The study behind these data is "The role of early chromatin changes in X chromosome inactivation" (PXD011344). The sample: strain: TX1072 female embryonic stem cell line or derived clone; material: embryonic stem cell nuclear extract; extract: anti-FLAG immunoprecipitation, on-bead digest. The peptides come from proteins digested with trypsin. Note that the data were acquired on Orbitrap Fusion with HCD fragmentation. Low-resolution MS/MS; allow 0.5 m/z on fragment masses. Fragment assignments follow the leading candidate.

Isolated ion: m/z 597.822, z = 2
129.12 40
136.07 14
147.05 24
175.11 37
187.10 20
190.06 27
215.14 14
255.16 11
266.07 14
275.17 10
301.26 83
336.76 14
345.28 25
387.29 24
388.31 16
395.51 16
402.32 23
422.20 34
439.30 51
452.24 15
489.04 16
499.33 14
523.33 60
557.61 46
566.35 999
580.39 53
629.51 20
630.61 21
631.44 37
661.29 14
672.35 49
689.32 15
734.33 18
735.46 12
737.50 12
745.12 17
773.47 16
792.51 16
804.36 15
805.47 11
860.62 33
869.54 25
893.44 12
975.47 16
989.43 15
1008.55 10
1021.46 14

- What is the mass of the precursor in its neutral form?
  1193.629 Da, calculated as (m/z − 1.00728) × 2.

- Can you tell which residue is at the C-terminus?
  Lysine (K).

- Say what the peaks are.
  - y1 +K, 147.05
- y5, 629.51
- b5, 566.35
- y1-18, 129.12

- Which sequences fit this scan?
  1. ADDTYLQLKK [high, 99%]

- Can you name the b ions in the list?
  b5.

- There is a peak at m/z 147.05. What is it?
  m/z 147.05 is identified as y1, representing the last residue (K), charge 1+.

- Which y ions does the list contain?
  y1 and y5.